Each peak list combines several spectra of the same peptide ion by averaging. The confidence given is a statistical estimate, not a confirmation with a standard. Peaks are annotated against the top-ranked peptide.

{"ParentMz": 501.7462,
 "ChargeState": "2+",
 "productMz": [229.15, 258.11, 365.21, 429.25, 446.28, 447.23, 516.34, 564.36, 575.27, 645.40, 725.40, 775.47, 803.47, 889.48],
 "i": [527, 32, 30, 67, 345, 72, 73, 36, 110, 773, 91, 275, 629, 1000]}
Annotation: y4 at 446.28; y6 at 645.40; y8 at 889.48; b2 at 229.15; y4 iso1 at 447.23
Interpretation: LDEAQEAAR 0.99
Formula: C40H67N13O17
Protein: Chromosome partition protein MukB (mukB, P22523)

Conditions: Sample species: Escherichia coli. Fragmentation = HCD. Fragment tolerance: 0.5 m/z.